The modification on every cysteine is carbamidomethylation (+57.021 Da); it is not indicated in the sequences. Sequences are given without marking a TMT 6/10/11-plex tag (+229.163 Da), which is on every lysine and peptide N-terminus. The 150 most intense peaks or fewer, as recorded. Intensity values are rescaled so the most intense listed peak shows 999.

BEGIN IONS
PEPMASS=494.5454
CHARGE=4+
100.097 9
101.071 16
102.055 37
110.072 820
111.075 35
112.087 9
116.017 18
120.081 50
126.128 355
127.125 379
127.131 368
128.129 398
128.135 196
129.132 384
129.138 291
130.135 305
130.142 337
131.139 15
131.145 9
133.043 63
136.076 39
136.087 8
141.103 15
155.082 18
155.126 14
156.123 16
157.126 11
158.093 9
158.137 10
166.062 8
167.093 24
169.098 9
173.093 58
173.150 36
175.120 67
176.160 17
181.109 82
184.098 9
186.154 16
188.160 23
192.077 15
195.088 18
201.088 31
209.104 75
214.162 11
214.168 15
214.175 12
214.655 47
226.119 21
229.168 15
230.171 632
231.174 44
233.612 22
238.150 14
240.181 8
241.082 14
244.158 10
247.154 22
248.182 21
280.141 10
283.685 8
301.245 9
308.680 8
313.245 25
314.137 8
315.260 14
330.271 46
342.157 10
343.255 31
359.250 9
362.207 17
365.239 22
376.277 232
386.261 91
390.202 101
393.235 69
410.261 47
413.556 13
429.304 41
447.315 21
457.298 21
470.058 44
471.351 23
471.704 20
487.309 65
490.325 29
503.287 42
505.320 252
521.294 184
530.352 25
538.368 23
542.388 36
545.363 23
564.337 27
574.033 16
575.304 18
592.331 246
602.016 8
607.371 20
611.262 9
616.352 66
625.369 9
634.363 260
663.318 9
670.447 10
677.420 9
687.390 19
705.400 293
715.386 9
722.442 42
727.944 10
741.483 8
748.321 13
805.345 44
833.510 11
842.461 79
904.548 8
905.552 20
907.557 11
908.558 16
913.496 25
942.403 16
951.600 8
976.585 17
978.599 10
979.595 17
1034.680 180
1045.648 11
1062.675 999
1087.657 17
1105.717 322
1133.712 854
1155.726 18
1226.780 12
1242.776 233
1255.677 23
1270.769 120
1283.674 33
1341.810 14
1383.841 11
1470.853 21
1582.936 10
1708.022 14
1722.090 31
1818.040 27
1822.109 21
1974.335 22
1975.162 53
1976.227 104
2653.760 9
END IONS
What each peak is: 101.071 is immonium Q, 102.055 is immonium E, 110.072 is immonium H, 111.075 is immonium H iso1, 126.128 is tag reporter, 127.125 is tag reporter, 127.131 is tag reporter, 128.129 is tag reporter, 128.135 is tag reporter, 129.132 is tag reporter, 129.138 is tag reporter, 130.135 is tag reporter, 130.142 is tag reporter, 131.139 is tag reporter, 131.145 is tag reporter, 136.076 is immonium Y, 173.093 is internal-AE-CO, 181.109 is internal-AH-CO, 201.088 is internal-AE, 209.104 is internal-AH, 230.171 is cleaved tag, 231.174 is cleaved tag iso1, 244.158 is y2-H2O++, 280.141 is internal-AHA, 308.680 is y3-H2O++, 359.250 is y1-NH3, 365.239 is a1, 376.277 is y1, 393.235 is b1, 429.304 is internal-KA, 471.351 is internal-LK, 487.309 is y2-H2O, 503.287 is b2-H2O, 505.320 is y2, 521.294 is b2, 542.388 is internal-ALK, 564.337 is a3, 575.304 is b3-NH3, 592.331 is b3, 616.352 is y3-H2O, 634.363 is y3, 670.447 is internal-QALK, 687.390 is y4-H2O, 705.400 is y4, 727.944 is y9++, 842.461 is y5, 913.496 is y6, 1034.680 is a5, 1045.648 is b5-NH3, 1062.675 is b5, 1105.717 is a6, 1133.712 is b6, 1242.776 is a7, 1270.769 is b7, 1341.810 is b8, 1383.841 is y8, 1470.853 is b9, 1582.936 is y10, 1975.162 is prec
Shortlist: {"YQALKAHAEEK": "99%"}
Modified residues: only the fixed ones; Elemental formula: C81[13C]12H150N19[15N]3O24; Error: +0.9 ppm; Cleavages seen: 9 of 10; Precursor neutral mass: 1974.152 Da

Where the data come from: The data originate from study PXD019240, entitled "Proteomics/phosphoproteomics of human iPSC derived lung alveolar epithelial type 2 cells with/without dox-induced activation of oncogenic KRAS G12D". Source organism: Homo sapiens. Sample details: strain: iPSC line with NKX2-1 GFP and SFTPC tdTomato reporters; material: iPSC-derived alveolar epithelial type 2 cells; genotype: doxycycline-inducible KRAS G12D in AAVS1; extract: whole proteome; tmt mix: doxycycline vs vehicle. Peptides were produced with trypsin as the protease. Instrument used: Q Exactive HF-X. These are deconvoluted peaks, so an ion of higher charge, the precursor included, can appear at its 1+ m/z.